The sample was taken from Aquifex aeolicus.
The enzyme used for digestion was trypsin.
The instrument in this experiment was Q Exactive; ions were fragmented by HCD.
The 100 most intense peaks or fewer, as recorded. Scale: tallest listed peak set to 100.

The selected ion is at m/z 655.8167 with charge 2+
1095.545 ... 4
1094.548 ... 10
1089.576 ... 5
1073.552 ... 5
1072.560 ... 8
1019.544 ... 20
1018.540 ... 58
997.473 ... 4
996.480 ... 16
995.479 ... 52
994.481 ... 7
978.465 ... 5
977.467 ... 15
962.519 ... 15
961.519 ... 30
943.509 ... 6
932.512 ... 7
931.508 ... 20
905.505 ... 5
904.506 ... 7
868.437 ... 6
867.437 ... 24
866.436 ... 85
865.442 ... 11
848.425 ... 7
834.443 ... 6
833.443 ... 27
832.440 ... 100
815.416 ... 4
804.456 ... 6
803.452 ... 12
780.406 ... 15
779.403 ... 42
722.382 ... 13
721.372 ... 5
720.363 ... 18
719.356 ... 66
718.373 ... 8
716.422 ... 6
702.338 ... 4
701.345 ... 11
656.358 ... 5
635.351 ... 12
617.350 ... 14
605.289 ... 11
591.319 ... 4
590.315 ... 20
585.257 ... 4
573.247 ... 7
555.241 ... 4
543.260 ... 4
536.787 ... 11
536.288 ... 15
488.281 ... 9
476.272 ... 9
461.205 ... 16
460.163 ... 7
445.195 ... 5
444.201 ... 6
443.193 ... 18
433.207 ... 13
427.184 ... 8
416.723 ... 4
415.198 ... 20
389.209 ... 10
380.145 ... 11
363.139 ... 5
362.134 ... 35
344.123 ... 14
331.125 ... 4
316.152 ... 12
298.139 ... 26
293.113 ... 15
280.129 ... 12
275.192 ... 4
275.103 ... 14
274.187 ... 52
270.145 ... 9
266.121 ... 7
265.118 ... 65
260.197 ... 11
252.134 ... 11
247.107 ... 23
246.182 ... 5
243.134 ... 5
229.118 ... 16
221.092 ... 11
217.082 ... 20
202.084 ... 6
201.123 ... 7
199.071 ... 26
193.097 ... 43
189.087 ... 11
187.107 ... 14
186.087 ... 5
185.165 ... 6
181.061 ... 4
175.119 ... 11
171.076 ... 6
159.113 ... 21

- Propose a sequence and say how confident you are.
  ESVESGSFVDVR (confident, 99%)

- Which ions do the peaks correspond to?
  175.119 = y1+ | 189.087 = a2+ | 199.071 = b2-H2O+ | 217.082 = b2+ | 274.187 = y2+ | 275.192 = y2+ isotope | 298.139 = b3-H2O+ | 316.152 = b3+ | 389.209 = y3+ | 427.184 = b4-H2O+ | 445.195 = b4+ | 488.281 = y4+ | 635.351 = y5+ | 722.382 = y6+ | 779.403 = y7+ | 780.406 = y7+ isotope | 848.425 = y8-H2O+ | 866.436 = y8+ | 867.437 = y8+ isotope | 868.437 = y8+ 2nd isotope | 977.467 = y9-H2O+ | 978.465 = y9-H2O+ isotope | 995.479 = y9+ | 996.480 = y9+ isotope | 1094.548 = y10+ | 1095.545 = y10+ isotope

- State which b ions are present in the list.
  b2, b3 and b4.

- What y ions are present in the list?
  y1, y2, y3, y4, y5, y6, y7, y8, y9 and y10.